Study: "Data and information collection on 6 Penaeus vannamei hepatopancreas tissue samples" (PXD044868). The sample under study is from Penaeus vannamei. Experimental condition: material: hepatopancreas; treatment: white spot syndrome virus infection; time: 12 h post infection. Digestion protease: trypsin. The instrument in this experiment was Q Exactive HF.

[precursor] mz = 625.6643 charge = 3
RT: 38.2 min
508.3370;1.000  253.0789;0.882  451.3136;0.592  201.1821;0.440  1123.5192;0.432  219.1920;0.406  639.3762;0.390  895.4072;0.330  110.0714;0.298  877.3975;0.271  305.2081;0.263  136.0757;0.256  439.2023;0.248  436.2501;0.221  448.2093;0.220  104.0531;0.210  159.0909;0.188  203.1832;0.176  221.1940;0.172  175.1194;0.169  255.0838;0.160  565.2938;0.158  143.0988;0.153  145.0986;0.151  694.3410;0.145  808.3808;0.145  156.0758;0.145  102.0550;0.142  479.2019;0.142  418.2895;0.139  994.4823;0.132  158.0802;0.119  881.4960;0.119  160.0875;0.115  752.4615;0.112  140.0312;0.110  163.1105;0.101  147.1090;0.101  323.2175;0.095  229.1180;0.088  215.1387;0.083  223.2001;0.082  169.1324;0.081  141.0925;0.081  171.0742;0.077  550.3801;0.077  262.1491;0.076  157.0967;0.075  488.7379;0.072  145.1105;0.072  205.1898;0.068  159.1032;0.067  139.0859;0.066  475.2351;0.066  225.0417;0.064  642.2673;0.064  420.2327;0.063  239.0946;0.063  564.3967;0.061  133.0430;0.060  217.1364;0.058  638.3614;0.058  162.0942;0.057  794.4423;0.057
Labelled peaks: 102.0550 -> imm. E; 104.0531 -> imm. M; 436.2501 -> b1; 451.3136 -> y1; 508.3370 -> y2; 565.2938 -> b2; 639.3762 -> y3; 694.3410 -> b3; 752.4615 -> y4; 808.3808 -> b4; 877.3975 -> b5-H2O; 881.4960 -> y5; 895.4072 -> b5; 994.4823 -> b6; 1123.5192 -> b7
Peptide candidates:
* [iTRAQ8plex]-MEENSVELMGK[iTRAQ8plex], probability 99%
Modified residues: an iTRAQ 8-plex tag on the N-terminus and an iTRAQ 8-plex tag on K11; Elemental formula: C65[13C]14H135N19[15N]2O26S2; Calculated mass: 1873.9739 Da; Bond coverage: 10 of 10; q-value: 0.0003; Taxon: Penaeus vannamei; Neutral mass: 1873.971 Da